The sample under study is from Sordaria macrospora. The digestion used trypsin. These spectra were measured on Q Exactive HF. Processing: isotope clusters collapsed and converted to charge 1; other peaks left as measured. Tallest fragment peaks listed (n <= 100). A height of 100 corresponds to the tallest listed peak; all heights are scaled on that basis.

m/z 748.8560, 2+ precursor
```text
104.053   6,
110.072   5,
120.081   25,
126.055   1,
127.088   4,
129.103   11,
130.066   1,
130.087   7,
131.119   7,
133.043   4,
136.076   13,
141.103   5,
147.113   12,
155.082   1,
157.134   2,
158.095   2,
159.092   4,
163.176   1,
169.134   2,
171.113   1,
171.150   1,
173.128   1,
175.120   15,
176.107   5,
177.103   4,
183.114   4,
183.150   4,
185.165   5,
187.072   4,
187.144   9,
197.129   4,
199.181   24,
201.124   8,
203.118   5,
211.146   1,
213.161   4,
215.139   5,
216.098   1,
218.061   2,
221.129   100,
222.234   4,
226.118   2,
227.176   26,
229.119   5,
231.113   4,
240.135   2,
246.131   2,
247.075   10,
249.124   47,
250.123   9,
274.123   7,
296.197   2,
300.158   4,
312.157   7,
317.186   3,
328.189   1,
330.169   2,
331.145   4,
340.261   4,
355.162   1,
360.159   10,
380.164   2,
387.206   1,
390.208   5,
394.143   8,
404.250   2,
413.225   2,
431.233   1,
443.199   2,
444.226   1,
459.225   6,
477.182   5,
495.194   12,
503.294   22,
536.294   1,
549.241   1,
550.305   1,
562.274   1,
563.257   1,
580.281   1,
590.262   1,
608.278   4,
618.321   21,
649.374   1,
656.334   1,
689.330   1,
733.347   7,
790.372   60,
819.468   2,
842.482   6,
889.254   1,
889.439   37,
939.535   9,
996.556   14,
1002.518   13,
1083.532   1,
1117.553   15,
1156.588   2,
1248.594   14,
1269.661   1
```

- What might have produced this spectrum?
  TFMDLVGDDLTNR (prob. 99%)

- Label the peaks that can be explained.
  175.12 [y1+] | 390.21 [y3+] | 503.29 [y4+] | 618.32 [y5+] | 733.35 [y6+] | 790.37 [y7+] | 889.44 [y8+] | 1002.52 [y9+] | 1117.55 [y10+] | 1248.59 [y11+] | 249.12 [b2+] | 380.16 [b3+] | 495.19 [b4+] | 608.28 [b5+] | 158.10 [y1-NH3+] | 231.11 [b2-H2O+] | 477.18 [b4-H2O+] | 590.26 [b5-H2O+] | 689.33 [b6-H2O+] | 221.13 [a2+] | 580.28 [a5+] | 185.17 [LV-CO internal] | 187.14 [LT-CO internal] | 197.13 [LT-H2O internal] | 201.12 [DL-CO internal] | 213.16 [LV internal] | 215.14 [LT internal] | 216.10 [TN internal] | 229.12 [DL internal] | 247.08 [MD internal] | 312.16 [DLT-H2O internal] | 328.19 [DLV internal] | 330.17 [DLT internal] | 360.16 [MDL internal] | 394.14 [FMD internal] | 459.23 [MDLV internal] | 104.05 [Imm-M] | 120.08 [Imm-F]